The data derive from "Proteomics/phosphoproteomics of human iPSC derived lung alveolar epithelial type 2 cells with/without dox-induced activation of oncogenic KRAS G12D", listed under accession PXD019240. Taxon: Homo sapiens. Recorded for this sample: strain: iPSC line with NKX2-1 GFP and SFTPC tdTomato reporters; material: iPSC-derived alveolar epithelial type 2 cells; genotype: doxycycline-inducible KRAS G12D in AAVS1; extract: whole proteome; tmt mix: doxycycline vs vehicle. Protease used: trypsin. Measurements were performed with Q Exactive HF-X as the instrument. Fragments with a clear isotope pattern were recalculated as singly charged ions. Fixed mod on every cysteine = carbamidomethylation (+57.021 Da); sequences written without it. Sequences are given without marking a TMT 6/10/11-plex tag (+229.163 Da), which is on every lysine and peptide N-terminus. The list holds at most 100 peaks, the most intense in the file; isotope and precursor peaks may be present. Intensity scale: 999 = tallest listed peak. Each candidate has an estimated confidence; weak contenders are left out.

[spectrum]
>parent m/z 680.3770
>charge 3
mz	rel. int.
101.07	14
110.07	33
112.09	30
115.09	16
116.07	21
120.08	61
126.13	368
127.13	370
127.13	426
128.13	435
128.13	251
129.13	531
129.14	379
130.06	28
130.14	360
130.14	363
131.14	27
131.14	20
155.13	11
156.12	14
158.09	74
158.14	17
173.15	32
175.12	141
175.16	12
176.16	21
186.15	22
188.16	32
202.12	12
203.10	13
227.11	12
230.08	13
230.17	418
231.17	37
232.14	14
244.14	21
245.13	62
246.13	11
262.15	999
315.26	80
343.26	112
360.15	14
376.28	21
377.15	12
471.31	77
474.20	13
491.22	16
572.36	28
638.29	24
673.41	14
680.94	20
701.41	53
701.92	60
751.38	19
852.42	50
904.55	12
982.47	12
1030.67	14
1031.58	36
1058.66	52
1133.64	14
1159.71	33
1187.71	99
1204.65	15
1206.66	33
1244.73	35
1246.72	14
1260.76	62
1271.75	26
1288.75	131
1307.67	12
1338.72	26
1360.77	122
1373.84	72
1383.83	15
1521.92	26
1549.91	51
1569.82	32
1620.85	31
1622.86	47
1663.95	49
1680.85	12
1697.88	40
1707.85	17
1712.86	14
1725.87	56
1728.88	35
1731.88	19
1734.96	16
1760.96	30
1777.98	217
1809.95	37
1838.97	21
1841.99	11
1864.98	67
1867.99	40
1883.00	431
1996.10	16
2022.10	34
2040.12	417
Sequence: LQTEKETLFNDSR (99%)
PTMs: only the fixed ones | Theoretical neutral mass: 2038.1101 Da | Precursor mass error: -0.4 ppm | Intensity explained: 74% | From protein: GRIP1-associated protein 1 (GRIPAP1, Q4V328) | Protein positions: 245-257 | Order not fixed by the main ion series: N10-D11
Labelled peaks:
* 175.12 = y1 +R
* 262.15 = y2 +S
* 491.22 = y4 +ND
* 638.29 = y5 +F
* 751.38 = y6 +L
* 852.42 = y7 +T
* 1338.72 = y9 +KE
* 343.26 = b1 +L
* 471.31 = b2 +Q
* 572.36 = b3 +T
* 701.41 = b4 +E
* 1058.66 = b5 +K
* 1187.71 = b6 +E
* 1288.75 = b7 +T
* 1777.98 = b11
* 158.09 = y1-NH3
* 244.14 = y2-H2O
* 245.13 = y2-NH3
* 360.15 = y3-NH3
* 474.20 = y4-NH3
* 1383.83 = b8-H2O
* 1760.96 = b11-NH3
* 315.26 = a1
* 673.41 = a4
* 1030.67 = a5
* 1159.71 = a6
* 1260.76 = a7
* 230.08 = ND internal
* 377.15 = FND internal
* 101.07 = imm(Q)
* 112.09 = imm(R-NH3)
* 120.08 = imm(F)
* 230.17 = whole tag
* 126.13 = tag reporter
* 127.13 = tag reporter
* 127.13 = tag reporter
* 128.13 = tag reporter
* 128.13 = tag reporter
* 129.13 = tag reporter
* 129.14 = tag reporter
* 130.14 = tag reporter
* 130.14 = tag reporter
* 131.14 = tag reporter
* 131.14 = tag reporter
* 231.17 = whole tag isotope
* 246.13 = y2-NH3 isotope